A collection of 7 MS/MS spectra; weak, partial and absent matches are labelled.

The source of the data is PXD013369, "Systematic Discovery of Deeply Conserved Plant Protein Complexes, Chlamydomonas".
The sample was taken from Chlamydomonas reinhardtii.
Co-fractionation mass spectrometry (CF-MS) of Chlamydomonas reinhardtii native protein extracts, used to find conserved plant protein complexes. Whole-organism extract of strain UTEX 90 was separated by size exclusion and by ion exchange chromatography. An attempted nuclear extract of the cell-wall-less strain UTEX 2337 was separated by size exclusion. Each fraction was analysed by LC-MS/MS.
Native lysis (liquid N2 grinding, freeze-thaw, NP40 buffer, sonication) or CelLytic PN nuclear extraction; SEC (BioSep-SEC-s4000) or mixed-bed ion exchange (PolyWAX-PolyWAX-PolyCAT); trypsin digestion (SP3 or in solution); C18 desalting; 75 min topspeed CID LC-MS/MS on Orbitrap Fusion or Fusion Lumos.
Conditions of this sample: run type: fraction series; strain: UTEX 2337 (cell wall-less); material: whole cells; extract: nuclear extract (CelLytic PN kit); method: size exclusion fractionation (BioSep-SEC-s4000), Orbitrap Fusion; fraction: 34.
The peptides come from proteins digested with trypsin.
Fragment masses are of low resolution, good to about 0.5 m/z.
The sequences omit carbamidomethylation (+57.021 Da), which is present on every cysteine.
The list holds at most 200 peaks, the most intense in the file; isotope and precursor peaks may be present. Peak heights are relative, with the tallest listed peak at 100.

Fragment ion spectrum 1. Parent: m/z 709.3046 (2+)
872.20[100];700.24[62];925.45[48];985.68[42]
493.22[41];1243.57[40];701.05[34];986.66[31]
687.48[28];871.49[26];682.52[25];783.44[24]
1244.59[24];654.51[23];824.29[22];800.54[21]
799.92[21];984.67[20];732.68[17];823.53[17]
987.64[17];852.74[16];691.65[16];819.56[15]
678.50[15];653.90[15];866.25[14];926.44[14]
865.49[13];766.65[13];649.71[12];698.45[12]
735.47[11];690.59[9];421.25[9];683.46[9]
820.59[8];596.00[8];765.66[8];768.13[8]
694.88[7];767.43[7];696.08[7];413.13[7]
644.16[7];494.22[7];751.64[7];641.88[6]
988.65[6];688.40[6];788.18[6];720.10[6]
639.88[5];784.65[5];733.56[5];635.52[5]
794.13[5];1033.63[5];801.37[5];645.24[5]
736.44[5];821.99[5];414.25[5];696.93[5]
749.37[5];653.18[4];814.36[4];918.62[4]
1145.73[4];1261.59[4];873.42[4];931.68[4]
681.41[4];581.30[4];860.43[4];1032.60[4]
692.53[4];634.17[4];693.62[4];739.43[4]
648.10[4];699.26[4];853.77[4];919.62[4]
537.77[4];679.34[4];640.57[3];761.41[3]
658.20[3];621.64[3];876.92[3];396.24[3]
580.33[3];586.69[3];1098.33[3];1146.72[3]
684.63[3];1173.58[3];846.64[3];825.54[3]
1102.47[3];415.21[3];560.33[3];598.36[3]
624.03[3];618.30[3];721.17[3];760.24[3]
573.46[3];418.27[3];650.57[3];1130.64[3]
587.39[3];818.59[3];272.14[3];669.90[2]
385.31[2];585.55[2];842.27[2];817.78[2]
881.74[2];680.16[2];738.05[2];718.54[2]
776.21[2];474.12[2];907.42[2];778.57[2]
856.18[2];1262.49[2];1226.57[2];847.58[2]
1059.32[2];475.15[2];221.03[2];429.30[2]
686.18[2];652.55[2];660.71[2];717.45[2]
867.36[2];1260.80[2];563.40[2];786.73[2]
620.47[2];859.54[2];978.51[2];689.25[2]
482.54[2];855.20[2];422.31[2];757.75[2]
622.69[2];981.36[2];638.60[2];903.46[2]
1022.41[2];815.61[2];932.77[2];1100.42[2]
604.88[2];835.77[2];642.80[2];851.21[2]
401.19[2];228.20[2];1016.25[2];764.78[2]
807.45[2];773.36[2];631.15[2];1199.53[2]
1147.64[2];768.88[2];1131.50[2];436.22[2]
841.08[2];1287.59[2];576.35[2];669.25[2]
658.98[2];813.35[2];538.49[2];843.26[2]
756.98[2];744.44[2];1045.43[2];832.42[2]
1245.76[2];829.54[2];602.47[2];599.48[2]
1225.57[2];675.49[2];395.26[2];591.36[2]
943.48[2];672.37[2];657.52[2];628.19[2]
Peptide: not identified

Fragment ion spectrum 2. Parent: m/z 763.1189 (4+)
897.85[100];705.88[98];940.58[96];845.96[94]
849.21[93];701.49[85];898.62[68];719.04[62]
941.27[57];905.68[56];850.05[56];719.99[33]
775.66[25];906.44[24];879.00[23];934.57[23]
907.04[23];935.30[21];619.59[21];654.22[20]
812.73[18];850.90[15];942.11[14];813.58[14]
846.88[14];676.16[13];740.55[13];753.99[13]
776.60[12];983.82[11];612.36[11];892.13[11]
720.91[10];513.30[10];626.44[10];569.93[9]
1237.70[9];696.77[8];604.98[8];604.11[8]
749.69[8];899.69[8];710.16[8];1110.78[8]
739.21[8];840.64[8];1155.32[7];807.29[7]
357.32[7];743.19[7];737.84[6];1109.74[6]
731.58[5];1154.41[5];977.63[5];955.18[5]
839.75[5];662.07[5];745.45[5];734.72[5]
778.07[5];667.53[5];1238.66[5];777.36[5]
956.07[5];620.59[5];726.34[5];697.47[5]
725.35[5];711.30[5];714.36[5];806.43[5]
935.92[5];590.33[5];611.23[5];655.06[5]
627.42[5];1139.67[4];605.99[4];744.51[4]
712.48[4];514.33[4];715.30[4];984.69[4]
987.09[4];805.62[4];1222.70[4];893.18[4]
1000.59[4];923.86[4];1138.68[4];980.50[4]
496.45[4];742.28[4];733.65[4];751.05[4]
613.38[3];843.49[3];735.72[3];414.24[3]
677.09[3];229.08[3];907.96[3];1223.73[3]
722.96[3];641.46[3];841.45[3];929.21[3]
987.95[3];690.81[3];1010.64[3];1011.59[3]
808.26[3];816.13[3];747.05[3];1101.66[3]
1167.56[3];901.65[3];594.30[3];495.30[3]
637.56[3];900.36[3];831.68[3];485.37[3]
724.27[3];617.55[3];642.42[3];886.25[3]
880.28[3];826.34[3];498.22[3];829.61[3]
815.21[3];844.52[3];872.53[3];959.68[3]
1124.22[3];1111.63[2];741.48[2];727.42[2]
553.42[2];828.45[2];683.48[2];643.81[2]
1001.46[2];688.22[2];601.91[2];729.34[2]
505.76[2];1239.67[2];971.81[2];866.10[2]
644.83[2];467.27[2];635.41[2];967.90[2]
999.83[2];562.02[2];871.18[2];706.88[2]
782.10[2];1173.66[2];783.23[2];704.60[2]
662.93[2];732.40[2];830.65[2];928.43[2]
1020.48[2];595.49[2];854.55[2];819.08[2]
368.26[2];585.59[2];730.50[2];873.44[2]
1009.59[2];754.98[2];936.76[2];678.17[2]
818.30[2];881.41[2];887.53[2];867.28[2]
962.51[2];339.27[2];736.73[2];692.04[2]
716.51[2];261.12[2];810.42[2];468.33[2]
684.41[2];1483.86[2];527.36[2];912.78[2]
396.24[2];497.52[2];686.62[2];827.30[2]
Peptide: no reliable match

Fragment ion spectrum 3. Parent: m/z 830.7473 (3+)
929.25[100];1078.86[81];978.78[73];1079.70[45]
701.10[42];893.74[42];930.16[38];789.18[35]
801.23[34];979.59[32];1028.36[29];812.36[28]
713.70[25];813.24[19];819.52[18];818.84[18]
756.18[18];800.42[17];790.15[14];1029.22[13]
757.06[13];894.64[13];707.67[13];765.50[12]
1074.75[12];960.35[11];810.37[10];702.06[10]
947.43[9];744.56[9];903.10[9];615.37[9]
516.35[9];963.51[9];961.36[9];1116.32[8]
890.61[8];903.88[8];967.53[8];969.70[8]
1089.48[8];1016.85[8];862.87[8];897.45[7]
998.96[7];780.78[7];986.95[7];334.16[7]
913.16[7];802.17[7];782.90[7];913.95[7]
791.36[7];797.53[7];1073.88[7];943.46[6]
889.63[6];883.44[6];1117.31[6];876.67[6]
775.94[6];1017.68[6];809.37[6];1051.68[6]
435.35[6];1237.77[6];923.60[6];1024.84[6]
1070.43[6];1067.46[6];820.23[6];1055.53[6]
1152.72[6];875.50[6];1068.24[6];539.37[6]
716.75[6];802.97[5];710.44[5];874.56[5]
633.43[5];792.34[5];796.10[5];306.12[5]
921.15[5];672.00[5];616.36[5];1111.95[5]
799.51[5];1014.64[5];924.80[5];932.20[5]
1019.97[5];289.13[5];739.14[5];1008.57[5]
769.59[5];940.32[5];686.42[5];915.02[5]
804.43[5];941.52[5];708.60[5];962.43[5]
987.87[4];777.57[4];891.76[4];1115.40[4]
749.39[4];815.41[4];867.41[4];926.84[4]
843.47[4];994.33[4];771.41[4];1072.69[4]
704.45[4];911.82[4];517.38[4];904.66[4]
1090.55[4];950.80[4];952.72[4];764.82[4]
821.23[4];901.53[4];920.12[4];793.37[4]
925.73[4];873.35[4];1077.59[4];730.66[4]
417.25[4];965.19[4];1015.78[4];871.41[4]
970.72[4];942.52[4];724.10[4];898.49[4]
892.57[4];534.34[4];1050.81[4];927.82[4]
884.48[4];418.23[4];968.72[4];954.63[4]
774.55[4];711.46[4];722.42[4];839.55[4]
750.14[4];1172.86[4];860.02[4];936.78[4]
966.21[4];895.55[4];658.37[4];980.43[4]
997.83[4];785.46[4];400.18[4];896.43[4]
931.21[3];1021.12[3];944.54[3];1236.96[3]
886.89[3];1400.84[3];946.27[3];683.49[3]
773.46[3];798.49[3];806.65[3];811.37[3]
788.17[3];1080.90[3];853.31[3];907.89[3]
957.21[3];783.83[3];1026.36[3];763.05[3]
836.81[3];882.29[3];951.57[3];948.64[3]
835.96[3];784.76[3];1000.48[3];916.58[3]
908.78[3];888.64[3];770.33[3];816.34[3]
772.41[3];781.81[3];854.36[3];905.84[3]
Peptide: WFTVVADAAQPLLHMVNSYNGR via the M+1 peak, almost certain, 98%
Monoisotopic mass: 2488.2321 Da
Source protein: Uncharacterized protein (CHLRE_17g709700v5, A0A2K3CPH0)
Peak annotations:
| m/z | ion |
|---|---|
| 809.37 | y7 |
| 1077.59 | y9 |
| 701.10 | y12++ |
| 800.42 | y14++ |
| 893.74 | y16++ |
| 929.25 | y17++ |
| 978.78 | y18++ |
| 1028.36 | y19++ |
| 1078.86 | y20++ |
| 334.16 | b2 |
| 633.43 | b5 |
| 704.45 | b6 |
| 819.52 | b7 |
| 1089.48 | b10 |
| 947.43 | b17++ |
| 516.35 | b4-H2O |
| 615.37 | b5-H2O |
| 890.61 | b16++ or b8 |
| 517.38 | b4-H2O iso1 |
| 1090.55 | b10 iso1 |

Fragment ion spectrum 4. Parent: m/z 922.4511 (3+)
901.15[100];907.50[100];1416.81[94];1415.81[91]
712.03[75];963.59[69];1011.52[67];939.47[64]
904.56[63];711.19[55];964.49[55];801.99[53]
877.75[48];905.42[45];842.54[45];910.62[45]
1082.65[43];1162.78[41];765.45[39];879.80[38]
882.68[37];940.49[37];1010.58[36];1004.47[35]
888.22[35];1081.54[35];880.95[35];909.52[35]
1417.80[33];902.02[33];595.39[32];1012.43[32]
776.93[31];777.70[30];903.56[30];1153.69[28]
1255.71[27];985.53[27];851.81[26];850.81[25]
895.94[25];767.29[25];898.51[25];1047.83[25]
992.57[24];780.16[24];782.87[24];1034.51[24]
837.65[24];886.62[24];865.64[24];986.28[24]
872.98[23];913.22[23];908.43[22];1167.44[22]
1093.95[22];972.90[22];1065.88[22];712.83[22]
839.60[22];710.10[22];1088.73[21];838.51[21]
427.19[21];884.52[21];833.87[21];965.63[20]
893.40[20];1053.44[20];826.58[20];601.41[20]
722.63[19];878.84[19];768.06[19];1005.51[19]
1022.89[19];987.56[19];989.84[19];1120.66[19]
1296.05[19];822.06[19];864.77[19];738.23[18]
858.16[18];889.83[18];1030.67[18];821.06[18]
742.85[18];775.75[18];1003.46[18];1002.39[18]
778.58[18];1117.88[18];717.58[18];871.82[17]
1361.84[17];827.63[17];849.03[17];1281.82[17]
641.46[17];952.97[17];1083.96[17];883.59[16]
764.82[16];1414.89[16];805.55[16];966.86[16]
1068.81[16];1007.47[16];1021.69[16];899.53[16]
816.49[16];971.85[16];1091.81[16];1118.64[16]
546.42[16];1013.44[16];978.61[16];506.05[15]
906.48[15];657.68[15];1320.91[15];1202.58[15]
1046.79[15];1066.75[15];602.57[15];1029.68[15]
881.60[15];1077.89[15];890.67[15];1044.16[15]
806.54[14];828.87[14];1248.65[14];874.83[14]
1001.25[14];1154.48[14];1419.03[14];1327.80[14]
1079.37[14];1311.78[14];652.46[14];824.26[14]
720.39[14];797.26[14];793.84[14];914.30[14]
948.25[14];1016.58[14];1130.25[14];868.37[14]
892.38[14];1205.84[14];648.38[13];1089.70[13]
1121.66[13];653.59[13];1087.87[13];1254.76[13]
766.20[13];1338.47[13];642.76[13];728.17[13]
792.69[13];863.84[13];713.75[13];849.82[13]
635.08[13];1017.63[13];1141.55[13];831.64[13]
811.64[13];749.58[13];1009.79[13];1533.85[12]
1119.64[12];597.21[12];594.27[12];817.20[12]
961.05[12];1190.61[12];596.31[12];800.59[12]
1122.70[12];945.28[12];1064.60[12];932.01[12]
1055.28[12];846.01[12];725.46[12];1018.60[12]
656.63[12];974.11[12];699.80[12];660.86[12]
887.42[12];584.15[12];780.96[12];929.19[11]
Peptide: VRPSPQQQAVLYDEAAAGGSHGNSPAR via the M+2 peak, highly likely, 85%; something else, less likely, 15%
Monoisotopic mass: 2762.3485 Da
Source protein: Uncharacterized protein (CHLRE_12g498150v5, A0A2K3D3E8)
Peak annotations:
| m/z | ion |
|---|---|
| 601.41 | y6 |
| 882.68 | y9 |
| 939.47 | y10 |
| 1010.58 | y11 |
| 1081.54 | y12 |
| 1281.82 | y14 |
| 641.46 | y14++ |
| 886.62 | y18++ |
| 1162.78 | y23++ |
| 1254.76 | y25++ |
| 1091.81 | b10 |
| 877.75 | b16++ |
| 913.22 | b17++ or y19-H2O++ |
| 992.57 | b9 or y11-H2O |
| 883.59 | y9 iso1 |
| 940.49 | y10 iso1 |

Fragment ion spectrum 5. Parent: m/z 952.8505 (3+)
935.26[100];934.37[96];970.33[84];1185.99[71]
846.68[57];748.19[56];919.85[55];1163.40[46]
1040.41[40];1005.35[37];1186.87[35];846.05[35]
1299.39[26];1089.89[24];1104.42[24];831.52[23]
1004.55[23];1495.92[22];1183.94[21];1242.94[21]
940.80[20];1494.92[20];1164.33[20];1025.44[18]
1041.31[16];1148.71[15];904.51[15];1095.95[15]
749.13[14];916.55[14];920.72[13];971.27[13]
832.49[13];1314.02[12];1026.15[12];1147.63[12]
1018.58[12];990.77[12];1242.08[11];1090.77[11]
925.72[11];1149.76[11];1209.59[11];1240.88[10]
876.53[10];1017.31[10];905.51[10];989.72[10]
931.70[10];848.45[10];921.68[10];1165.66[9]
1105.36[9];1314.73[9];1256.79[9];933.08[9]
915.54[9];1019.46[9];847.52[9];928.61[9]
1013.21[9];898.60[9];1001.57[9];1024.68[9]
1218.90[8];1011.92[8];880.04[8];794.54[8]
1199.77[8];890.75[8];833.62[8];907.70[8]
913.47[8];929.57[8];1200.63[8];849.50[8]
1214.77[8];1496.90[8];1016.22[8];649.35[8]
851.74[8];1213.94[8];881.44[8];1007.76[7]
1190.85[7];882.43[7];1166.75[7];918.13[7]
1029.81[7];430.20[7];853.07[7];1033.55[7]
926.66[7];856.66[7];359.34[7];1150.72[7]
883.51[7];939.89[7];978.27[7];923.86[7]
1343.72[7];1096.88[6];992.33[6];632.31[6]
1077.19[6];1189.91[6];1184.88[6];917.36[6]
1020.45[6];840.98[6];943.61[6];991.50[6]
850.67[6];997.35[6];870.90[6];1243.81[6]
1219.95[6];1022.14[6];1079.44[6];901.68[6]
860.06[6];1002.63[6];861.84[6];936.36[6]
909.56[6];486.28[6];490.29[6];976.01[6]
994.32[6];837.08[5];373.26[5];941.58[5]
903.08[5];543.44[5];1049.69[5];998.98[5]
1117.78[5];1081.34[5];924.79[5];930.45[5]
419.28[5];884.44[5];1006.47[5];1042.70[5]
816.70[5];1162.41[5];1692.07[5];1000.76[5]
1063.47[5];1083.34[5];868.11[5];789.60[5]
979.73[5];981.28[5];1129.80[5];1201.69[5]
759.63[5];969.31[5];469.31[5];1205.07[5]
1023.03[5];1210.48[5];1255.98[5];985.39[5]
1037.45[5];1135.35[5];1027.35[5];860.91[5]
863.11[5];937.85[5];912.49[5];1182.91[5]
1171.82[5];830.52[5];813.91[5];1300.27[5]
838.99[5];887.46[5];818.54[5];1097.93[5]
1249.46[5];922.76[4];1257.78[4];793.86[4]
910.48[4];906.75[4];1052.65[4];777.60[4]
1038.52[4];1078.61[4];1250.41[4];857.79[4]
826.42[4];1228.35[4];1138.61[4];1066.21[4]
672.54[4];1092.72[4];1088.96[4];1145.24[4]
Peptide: QMLIYQALGFPVPTFGHVSLILAPDK via the M+1 peak, highly likely, 90%
Monoisotopic mass: 2854.5455 Da
Source protein: glutamate--tRNA ligase (CHLRE_07g313700v5, A0A2K3DII9)
Peak annotations:
| m/z | ion |
|---|---|
| 359.34 | y3 |
| 430.20 | y4 |
| 543.44 | y5 |
| 856.66 | y8 |
| 1092.72 | y10 |
| 1494.92 | y14 |
| 748.19 | y14++ |
| 846.05 | y16++ |
| 919.85 | y17++ |
| 1004.55 | y19++ |
| 1040.41 | y20++ |
| 1104.42 | y21++ |
| 1185.99 | y22++ |
| 1242.08 | y23++ |
| 373.26 | b3 |
| 486.28 | b4 |
| 649.35 | b5 |
| 848.45 | b7 |
| 1018.58 | b9 |
| 1165.66 | b10 |
| 1001.57 | b9-NH3 |
| 1147.63 | b10-H2O |
| 857.79 | y8 iso1 |
| 1002.63 | b9-NH3 iso1 |
| 1019.46 | b9 iso1 |
| 1166.75 | b10 iso1 |
| 1495.92 | y14 iso1 |

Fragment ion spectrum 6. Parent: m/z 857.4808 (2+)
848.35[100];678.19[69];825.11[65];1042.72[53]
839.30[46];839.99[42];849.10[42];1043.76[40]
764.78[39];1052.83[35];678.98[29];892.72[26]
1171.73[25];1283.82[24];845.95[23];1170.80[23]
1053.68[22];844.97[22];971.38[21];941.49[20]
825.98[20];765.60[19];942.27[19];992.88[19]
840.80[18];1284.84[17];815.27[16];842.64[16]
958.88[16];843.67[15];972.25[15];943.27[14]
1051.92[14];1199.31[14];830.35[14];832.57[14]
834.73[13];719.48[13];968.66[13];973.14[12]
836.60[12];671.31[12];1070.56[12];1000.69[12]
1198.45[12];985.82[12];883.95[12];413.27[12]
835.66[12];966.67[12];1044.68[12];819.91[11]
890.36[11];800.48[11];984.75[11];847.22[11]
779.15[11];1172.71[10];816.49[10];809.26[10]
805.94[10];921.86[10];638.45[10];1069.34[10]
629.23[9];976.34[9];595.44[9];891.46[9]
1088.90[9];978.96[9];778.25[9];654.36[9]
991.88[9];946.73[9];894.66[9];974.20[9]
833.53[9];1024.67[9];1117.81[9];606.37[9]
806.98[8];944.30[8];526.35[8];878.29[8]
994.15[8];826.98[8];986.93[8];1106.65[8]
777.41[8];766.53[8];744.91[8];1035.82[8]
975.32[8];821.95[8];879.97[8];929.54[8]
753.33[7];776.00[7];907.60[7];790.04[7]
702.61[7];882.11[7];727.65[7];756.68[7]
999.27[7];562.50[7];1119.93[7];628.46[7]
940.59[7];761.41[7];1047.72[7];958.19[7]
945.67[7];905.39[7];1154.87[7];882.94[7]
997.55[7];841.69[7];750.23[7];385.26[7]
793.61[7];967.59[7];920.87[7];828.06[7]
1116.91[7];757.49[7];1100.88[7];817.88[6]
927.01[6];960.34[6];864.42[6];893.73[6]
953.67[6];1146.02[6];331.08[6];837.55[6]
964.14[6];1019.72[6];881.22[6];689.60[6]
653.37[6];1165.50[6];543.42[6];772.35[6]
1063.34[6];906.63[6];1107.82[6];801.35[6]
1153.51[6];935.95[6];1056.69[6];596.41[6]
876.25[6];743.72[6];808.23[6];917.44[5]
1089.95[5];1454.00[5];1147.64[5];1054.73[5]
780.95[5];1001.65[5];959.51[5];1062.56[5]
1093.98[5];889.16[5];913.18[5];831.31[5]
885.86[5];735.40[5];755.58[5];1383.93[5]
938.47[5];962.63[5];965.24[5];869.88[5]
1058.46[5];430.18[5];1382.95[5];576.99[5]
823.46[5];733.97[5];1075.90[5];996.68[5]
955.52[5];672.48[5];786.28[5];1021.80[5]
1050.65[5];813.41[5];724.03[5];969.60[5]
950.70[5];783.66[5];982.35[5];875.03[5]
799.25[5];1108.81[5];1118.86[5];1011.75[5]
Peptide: QMAVIQPLLLTETQK via the M+1 peak, about even, 50%; something else, about even, 50%
Peak annotations:
| m/z | ion |
|---|---|
| 606.37 | y5 |
| 719.48 | y6 |
| 832.57 | y7 |
| 945.67 | y8 |
| 1042.72 | y9 |
| 1170.80 | y10 |
| 1283.82 | y11 |
| 1382.95 | y12 |
| 1454.00 | y13 |
| 543.42 | b5 |
| 671.31 | b6 |
| 413.27 | b4-NH3 |
| 526.35 | b5-NH3 |
| 653.37 | b6-H2O |
| 654.36 | b6-NH3 |
| 848.35 | prec-H2O++ |
| 672.48 | b6 iso1 |
| 833.53 | y7 iso1 |
| 1043.76 | y9 iso1 |
| 1284.84 | y11 iso1 |
| 1383.93 | y12 iso1 |

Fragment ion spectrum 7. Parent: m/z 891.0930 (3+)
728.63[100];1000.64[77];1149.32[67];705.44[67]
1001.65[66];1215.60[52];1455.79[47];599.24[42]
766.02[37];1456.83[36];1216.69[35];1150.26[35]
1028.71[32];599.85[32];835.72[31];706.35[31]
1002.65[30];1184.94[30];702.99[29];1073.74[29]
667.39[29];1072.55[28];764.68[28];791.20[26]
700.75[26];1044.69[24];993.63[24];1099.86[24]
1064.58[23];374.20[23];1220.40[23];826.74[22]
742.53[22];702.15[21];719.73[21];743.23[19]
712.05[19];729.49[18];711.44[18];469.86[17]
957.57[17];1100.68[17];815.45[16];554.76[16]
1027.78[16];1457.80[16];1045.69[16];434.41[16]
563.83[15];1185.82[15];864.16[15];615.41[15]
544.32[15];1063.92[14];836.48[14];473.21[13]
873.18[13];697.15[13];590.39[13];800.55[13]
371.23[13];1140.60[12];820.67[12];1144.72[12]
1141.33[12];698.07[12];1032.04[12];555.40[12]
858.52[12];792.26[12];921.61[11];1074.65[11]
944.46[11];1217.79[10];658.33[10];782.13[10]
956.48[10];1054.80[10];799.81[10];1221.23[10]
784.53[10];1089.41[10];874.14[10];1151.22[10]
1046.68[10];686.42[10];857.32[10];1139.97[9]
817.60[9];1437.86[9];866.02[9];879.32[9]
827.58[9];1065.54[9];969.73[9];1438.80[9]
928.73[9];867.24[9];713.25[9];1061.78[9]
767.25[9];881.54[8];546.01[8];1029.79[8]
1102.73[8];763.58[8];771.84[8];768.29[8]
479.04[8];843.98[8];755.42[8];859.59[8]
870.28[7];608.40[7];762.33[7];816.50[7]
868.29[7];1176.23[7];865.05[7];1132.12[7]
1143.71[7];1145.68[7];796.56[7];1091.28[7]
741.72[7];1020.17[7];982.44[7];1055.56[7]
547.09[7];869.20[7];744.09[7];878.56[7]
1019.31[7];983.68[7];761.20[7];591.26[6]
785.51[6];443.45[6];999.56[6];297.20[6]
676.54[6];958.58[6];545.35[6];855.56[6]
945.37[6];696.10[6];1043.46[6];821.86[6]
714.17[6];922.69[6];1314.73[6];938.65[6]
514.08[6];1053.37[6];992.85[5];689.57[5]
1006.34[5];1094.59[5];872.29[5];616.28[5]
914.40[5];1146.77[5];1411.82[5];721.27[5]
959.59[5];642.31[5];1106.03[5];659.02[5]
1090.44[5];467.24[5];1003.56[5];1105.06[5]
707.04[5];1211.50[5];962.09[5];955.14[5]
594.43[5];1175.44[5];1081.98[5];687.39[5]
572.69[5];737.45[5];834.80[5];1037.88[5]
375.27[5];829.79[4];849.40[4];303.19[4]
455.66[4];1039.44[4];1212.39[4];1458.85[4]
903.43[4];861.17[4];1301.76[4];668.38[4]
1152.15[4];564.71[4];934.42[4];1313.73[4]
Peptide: RGDAGGGAAATASTAPGGTAAGEEAAAVAAGR via the M+1 peak, about even, 40%; something else, about even, 60%
Peak annotations:
| m/z | ion |
|---|---|
| 303.19 | y3 |
| 374.20 | y4 |
| 473.21 | y5 |
| 544.32 | y6 |
| 615.41 | y7 |
| 686.42 | y8 |
| 815.45 | y9 |
| 944.46 | y10 |
| 1072.55 | y12 |
| 1143.71 | y13 |
| 1301.76 | y15 |
| 1455.79 | y17 |
| 728.63 | y17++ |
| 642.31 | b8 |
| 784.53 | b10 |
| 956.48 | b12 |
| 1043.46 | b13 |
| 1144.72 | b14 |
| 1215.60 | b15 |
| 764.68 | b19++ |
| 835.72 | b21++ |
| 864.16 | b22++ |
| 928.73 | b23++ |
| 1028.71 | b25++ |
| 1099.86 | b27++ |
| 1149.32 | b28++ |
| 1184.94 | b29++ |
| 1220.40 | b30++ or y30-H2O++ |
| 375.27 | y4 iso1 |
| 545.35 | y6 iso1 |
| 616.28 | y7 iso1 |
| 687.39 | y8 iso1 |
| 785.51 | b10 iso1 |
| 816.50 | y9 iso1 |
| 945.37 | y10 iso1 |
| 1145.68 | b14 iso1 |
| 1216.69 | b15 iso1 |
| 1456.83 | y17 iso1 |